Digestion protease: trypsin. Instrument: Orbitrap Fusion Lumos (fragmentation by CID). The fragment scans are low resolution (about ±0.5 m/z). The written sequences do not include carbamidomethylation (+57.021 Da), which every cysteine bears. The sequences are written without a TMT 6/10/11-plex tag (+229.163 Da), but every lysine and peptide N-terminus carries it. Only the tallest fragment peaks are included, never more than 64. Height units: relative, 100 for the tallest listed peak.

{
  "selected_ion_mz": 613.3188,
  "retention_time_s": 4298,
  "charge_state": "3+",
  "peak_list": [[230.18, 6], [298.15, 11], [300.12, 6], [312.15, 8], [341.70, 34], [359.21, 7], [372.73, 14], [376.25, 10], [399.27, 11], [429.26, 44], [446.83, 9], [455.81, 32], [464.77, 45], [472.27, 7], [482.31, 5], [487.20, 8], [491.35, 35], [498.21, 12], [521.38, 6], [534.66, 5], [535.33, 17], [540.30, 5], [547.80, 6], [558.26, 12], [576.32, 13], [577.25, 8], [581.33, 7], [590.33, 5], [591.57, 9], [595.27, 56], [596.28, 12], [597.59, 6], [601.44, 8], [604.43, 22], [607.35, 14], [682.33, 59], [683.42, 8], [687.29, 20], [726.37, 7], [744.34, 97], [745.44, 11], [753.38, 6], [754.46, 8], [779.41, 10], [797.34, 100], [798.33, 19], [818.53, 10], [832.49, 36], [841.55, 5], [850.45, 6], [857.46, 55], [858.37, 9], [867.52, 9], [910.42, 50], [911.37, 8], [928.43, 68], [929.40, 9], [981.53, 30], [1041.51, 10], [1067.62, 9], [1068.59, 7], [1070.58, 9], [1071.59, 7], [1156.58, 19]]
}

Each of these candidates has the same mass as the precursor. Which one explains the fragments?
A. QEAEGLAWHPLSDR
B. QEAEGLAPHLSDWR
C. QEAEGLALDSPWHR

C

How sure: 99%
Fragment ions: 298.15 is y4 2+ or y7-H2O 3+, 312.15 is y2, 341.70 is y5 2+, 372.73 is b5 2+, 399.27 is y6 2+, 429.26 is b6 2+, 446.83 is y7-H2O 2+, 455.81 is y7 2+, 464.77 is b7 2+, 482.31 is y8-H2O 2+, 487.20 is b2, 491.35 is y8 2+, 498.21 is y3, 521.38 is b8 2+, 540.30 is b3-H2O, 547.80 is y9 2+, 558.26 is b3, 576.32 is y10 2+, 595.27 is y4, 596.28 is y4 13C, 607.35 is precursor-H2O 3+, 682.33 is y5, 683.42 is y5 13C, 687.29 is b4, 726.37 is b5-H2O, 744.34 is b5, 745.44 is b5 13C, 779.41 is y6-H2O, 797.34 is y6, 798.33 is y6 13C, 832.49 is b13 2+, 857.46 is b6, 858.37 is b6 13C, 910.42 is y7, 911.37 is y7 13C, 928.43 is b7, 929.40 is b7 13C, 981.53 is y8, 1041.51 is b8, 1156.58 is b9